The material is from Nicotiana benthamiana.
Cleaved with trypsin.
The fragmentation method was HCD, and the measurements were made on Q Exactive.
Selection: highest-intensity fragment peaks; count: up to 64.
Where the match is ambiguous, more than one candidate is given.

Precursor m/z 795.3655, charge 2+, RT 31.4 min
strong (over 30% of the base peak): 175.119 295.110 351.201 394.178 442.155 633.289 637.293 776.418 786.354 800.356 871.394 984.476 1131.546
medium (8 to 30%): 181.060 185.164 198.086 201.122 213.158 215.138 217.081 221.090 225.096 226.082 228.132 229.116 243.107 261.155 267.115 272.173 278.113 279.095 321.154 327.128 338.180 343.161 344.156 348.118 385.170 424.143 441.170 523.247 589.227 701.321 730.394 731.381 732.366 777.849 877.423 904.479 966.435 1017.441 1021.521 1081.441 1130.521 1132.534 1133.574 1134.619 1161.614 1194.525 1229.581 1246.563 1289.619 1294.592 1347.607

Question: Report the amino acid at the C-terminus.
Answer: Lysine (K)

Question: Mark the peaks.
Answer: y3+ at 351.201 | y5+ at 523.247 | y6+ at 637.293 | y7+ at 800.356 | y8+ at 871.394 | y9+ at 984.476 | y10+ at 1131.546 | y11+ at 1246.563 | y12+ at 1347.607 | b2+ at 243.107 | b3+ at 344.156 | b2-H2O+ at 225.096 | b2-NH3+ at 226.082 | b3-NH3+ at 327.128 | b4-H2O+ at 441.170 | b4-NH3+ at 442.155 | b5-NH3+ at 589.227 | b6-H2O+ at 701.321 | p-H2O++ at 786.354 | int(TD) at 217.081 | int(YN) at 278.113

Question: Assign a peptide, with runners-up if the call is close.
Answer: QNTDFLAYNGDGFK, 0.99

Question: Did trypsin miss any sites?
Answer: Zero.